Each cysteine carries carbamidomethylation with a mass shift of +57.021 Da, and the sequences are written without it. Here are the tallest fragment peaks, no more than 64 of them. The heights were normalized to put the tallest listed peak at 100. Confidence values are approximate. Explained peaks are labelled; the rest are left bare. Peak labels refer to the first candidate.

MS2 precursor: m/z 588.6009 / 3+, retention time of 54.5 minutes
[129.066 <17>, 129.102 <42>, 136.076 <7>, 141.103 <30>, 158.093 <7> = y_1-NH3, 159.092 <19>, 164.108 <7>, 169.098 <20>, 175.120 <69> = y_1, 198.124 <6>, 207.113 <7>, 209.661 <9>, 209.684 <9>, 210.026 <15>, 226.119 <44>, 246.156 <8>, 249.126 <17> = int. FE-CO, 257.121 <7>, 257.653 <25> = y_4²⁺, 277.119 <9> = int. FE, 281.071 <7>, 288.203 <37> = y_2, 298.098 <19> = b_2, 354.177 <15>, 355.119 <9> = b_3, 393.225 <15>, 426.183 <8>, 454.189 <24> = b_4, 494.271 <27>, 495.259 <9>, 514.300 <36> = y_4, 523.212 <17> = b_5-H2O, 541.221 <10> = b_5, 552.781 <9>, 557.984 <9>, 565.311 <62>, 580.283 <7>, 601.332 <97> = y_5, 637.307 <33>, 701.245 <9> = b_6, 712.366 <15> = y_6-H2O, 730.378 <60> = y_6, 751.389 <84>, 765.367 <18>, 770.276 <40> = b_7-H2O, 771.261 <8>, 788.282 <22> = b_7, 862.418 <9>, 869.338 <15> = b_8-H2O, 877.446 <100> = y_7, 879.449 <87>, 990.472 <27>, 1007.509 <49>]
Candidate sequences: {"CHGVSCSVFESPELR": "99%"}
Modified residues: only the fixed ones; Molecular formula: C73H114N22O25S2; Calculated mass: 1762.7767 Da; Error: +2.4 ppm; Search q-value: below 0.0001; Order not shown by the fragments: C1-H2, P12-E13

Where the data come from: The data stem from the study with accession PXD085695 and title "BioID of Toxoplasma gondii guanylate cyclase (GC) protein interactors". Sample origin: Toxoplasma gondii RH. The study looks for proteins that interact with the Toxoplasma gondii guanylate cyclase (GC) complex using BioID proximity labeling. Tachyzoites expressing endogenously tagged GC-BirA-3HA and parental untagged tachyzoites were labeled with biotin, and biotinylated proteins were captured on streptavidin beads and identified by LC-MS/MS, with two biological replicates per line. Sample details: strain: RH; material: tachyzoites (purified from human foreskin fibroblasts); treatment: biotin 160 µM; time: 18 h; medium: D10 medium on human foreskin fibroblasts; extract: streptavidin pull-down of biotinylated proteins, on-bead trypsin digest. Protein digestion was performed with trypsin. Analysis was carried out on Q Exactive.